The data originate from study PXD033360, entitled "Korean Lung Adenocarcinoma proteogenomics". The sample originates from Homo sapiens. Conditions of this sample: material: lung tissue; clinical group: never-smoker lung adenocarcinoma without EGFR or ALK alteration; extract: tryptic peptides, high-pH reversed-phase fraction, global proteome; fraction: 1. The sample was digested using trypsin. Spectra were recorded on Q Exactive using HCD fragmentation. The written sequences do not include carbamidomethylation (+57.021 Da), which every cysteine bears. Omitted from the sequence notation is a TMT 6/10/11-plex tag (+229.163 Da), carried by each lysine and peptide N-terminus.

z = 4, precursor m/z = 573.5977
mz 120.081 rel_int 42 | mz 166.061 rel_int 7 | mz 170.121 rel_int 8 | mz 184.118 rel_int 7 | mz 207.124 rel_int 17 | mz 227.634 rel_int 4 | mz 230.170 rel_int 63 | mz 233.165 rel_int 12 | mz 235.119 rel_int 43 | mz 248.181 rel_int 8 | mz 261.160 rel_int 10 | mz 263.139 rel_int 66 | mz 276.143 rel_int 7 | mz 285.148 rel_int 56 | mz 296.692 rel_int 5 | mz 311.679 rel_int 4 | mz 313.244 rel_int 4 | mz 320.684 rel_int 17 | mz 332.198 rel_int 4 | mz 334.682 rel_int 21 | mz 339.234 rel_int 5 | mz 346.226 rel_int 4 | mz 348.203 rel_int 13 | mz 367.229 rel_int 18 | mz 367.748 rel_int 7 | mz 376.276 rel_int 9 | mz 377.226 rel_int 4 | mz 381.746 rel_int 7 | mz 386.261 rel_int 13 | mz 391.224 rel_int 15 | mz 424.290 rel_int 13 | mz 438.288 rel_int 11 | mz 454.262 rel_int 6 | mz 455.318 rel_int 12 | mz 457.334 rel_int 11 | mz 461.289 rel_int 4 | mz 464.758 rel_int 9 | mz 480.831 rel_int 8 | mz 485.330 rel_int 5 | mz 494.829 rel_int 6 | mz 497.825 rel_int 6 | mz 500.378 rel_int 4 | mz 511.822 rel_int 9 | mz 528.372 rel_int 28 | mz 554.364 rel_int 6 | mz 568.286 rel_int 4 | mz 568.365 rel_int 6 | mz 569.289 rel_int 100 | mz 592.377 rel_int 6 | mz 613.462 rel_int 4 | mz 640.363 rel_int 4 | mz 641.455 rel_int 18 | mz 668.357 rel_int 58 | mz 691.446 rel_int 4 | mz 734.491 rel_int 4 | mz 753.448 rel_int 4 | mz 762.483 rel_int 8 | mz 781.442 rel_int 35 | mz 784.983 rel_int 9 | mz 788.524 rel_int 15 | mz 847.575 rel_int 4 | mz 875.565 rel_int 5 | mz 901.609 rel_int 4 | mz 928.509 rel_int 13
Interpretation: HSDVLFLAVKPHIIPF
Probability: 99%
Error: +0.4 ppm; Share of listed intensity explained: 77%; Precursor neutral mass: 2290.362 Da; Termini: one end was not made by the enzyme; Order taken from the database: L7-K10, P11-I14, P15-F16
Peak annotations:
569.29,b3+
263.14,y2+
230.17,intact tag
668.36,b4+
285.15,b3++
235.12,internal PH
120.08,F immonium
781.44,b5+
528.37,internal AVK
334.68,b4++
641.46,internal LAVK
367.23,b1+
207.12,internal PH-CO
391.22,b5++
928.51,b6+
348.20,internal PHI
233.17,internal LF-CO
455.32,internal KP
457.33,internal VK
261.16,internal LF
464.76,b6++
784.98,b10++
276.14,b3-H2O++
184.12,b1++
592.38,internal KPH
454.26,b2+
339.23,a1+
461.29,internal PHII
691.45,internal VKPH
227.63,b2++
332.20,internal FLA
753.45,a5+
640.36,a4+